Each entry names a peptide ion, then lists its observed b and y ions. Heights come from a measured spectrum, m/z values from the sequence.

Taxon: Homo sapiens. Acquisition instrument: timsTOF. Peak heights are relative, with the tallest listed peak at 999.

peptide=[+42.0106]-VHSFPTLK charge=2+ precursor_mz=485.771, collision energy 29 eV
260.197|500 = y2
279.145|833 = b2
361.245|217 = y3
366.177|999 = b3
458.297|977 = y4
513.246|833 = b4
605.366|340 = y5
692.398|963 = y6
711.346|637 = b6
824.430|449 = b7
829.457|333 = y7

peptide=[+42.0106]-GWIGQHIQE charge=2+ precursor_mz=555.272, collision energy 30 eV
456.224|496 = b4
526.262|552 = y4
654.321|789 = y5
711.342|272 = y6
721.342|999 = b6
824.426|587 = y7
962.484|377 = b8

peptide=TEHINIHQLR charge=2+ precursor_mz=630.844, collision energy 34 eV
288.203|496 = y2
368.156|738 = b3
416.262|858 = y3
481.241|684 = b4
553.320|999 = y4
595.283|718 = b5
666.405|590 = y5
708.367|691 = b6
780.448|449 = y6
845.426|282 = b7
893.532|899 = y7
973.485|389 = b8
1030.590|342 = y8
1086.569|436 = b9

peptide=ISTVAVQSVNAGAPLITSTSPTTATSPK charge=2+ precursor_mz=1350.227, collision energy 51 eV
244.166|707 = y2
331.198|609 = y3
503.282|999 = y5
571.345|845 = b6
604.330|179 = y6
699.404|219 = b7
786.436|731 = b8
885.504|284 = b9
889.463|569 = y9
990.510|268 = y10
1070.584|796 = b11
1077.542|747 = y11
1198.643|390 = b13
1408.779|601 = b15
1501.811|520 = y15
1521.864|317 = b16
1629.869|723 = y17

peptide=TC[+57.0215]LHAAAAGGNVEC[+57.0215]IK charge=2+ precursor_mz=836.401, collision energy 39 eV
375.170|999 = b3
420.228|951 = y3
512.229|577 = b4
549.270|298 = y4
583.266|759 = b5
648.339|403 = y5
654.303|739 = b6
725.340|192 = b7
762.381|692 = y6
796.377|768 = b8
819.403|403 = y7
853.398|480 = b9
876.424|461 = y8
947.461|864 = y9
1018.499|461 = y10
1089.536|307 = y11
1123.531|788 = b12
1160.573|557 = y12
1297.632|528 = y13
1412.604|643 = b14

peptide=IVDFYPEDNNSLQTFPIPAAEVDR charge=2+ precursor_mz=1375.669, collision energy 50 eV
290.146|335 = y2
475.255|564 = b4
518.257|521 = y4
589.294|378 = y5
638.318|999 = b5
757.384|478 = y7
864.414|314 = b7
870.468|314 = y8
967.521|714 = y9
979.441|264 = b8
1114.589|507 = y10
1407.643|264 = b12
1456.779|350 = y13
1535.701|464 = b13
1543.812|614 = y14

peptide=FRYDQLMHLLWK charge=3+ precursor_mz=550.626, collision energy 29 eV
333.192|320 = y2
348.713|659 = y5^2
355.666|816 = b5^2
446.276|392 = y3
470.775|999 = y7^2
534.805|725 = y8^2
546.258|725 = b8^2
559.360|973 = y4
582.267|659 = b4
602.800|979 = b9^2
659.342|509 = b10^2
696.419|424 = y5
710.326|927 = b5
752.382|561 = b11^2
823.410|738 = b6
827.460|411 = y6
940.544|914 = y7
954.450|783 = b7
1091.509|229 = b8

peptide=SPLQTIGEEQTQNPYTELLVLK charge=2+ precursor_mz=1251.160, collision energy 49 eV
359.265|466 = y3
472.349|729 = y4
527.282|390 = b5
585.433|360 = y5
640.366|736 = b6
697.388|390 = b7
714.476|556 = y6
815.524|541 = y7
826.430|999 = b8
1075.640|383 = y9
1083.532|330 = b10
1189.683|466 = y10
1418.789|421 = y12
1426.681|285 = b13
1675.890|473 = y14

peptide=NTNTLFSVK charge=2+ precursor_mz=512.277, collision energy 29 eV
216.098|165 = b2
330.141|168 = b3
333.213|421 = y3
431.188|116 = b4
480.282|999 = y4
593.366|225 = y5
691.341|65 = b6
694.413|522 = y6
808.456|652 = y7
909.504|420 = y8